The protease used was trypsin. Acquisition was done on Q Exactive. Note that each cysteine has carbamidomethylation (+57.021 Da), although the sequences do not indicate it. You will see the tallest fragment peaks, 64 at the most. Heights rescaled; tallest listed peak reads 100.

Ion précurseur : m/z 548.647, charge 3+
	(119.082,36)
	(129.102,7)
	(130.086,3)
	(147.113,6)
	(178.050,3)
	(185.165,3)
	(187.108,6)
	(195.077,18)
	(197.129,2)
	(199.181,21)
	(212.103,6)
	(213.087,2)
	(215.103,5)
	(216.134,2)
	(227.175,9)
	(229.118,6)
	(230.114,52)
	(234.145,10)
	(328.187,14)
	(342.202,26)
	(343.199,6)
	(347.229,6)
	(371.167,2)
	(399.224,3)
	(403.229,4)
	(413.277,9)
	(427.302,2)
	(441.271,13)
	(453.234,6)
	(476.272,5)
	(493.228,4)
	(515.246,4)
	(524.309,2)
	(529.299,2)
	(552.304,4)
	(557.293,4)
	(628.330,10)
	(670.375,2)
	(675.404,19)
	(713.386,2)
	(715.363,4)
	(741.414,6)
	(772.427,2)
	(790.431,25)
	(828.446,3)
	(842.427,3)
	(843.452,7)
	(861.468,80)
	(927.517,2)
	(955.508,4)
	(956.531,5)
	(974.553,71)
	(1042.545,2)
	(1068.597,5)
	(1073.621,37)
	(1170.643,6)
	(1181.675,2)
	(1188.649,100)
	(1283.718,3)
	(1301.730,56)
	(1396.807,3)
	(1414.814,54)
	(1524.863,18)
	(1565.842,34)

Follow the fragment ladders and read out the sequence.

With m/z 548.647 and charge 3+, the precursor has a neutral mass of 1642.919 Da.

y series (read from the C-terminus; start 19.018, water plus a proton):
y1 147.113: +128.095 = K
y2 234.145: +87.032 = S
y3 347.229: +113.084 = L/I
y4 476.272: +129.043 = E
y6 675.404: +199.132 = a gap, perhaps A + K
y7 790.431: +115.027 = D
y8 861.468: +71.037 = A
y9 974.553: +113.085 = L/I
y10 1073.621: +99.068 = V
y11 1188.649: +115.028 = D
y12 1301.730: +113.081 = L/I
y13 1414.814: +113.084 = L/I
Subtract the last y ion from the whole peptide (MH+): 229.11 = a gap, perhaps Q + T

Start at 1.007 (a proton) and follow the b series from the N-terminus:
b2 230.114: +229.107 = a gap, perhaps Q + T
b3 343.199: +113.085 = L/I
b? 670.375: +327.176 = an open gap

The steps fix [gap 229.107]LLDVLAD[gap 199.132]ELSK, where a mass stands for residues that they leave open. Mass does not tell L from I, so L stands for either.

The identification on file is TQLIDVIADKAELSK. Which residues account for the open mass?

- TQ: calculated 229.106, observed 229.107
- KA: calculated 199.132, observed 199.132
The peptide's calculated mass is 1642.914 Da.

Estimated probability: 99%
Annotation: 129.10 is y1-H2O, 130.09 is y1-NH3, 147.11 is y1, 187.11 is int DV-CO, 199.18 is int LI-CO, 212.10 is b2-H2O, 213.09 is b2-NH3, 215.10 is int DV, 216.13 is y2-H2O, 227.18 is int LI, 229.12 is int ID, 230.11 is b2, 234.15 is y2, 328.19 is int IDV, 342.20 is int LID, 343.20 is b3, 347.23 is y3, 399.22 is int DVIA, 441.27 is int LIDV, 476.27 is y4, 529.30 is y5-H2O, 670.38 is b6, 675.40 is y6, 772.43 is y7-H2O, 790.43 is y7, 843.45 is y8-H2O, 861.47 is y8, 974.55 is y9, 1073.62 is y10, 1170.64 is y11-H2O, 1188.65 is y11, 1283.72 is y12-H2O, 1301.73 is y12, 1396.81 is y13-H2O, 1414.81 is y13, 1524.86 is y14-H2O